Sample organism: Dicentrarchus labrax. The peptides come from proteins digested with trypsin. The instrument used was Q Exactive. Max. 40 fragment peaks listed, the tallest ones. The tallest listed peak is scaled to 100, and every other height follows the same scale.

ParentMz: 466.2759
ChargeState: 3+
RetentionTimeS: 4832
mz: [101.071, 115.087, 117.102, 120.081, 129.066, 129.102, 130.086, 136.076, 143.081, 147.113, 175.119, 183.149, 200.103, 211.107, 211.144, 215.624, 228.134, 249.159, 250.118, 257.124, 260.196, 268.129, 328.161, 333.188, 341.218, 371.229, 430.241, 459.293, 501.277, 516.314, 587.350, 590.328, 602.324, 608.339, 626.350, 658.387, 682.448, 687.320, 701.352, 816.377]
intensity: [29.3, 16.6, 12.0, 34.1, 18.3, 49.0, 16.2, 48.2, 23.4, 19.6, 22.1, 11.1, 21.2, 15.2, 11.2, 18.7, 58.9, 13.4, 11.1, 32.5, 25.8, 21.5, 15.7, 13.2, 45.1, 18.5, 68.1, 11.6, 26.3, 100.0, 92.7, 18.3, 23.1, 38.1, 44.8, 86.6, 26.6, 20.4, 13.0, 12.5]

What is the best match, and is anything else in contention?
VQLPSTLAAGAQLK (0.99)

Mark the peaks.
mz,ion
516.314,y5
587.350,y6
658.387,y7
228.134,b2
129.102,y1-H2O
341.218,b3
626.350,b6
608.339,b6-H2O
257.124,internal-GAQ
101.071,immonium Q
260.196,y2
143.081,internal-AA
200.103,internal-AQ
147.113,y1
371.229,y3-NH3
129.066,internal-AG
115.087,internal-AA-CO
130.086,y1-NH3
328.161,internal-AGAQ
211.107,b2-NH3
459.293,y4
211.144,internal-LP
183.149,internal-LP-CO

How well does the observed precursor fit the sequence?
That is an error of -1.9 ppm, since the calculated m/z is 466.2768.

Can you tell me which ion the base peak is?
mz=516.314; ion=y5; description=the last 5 residues (GAQLK), charge 1+

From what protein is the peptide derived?
Dolichyl-diphosphooligosaccharide--protein glycosyltransferase subunit 1 (rpn1, A0A8C4HS16), residues 112 to 125.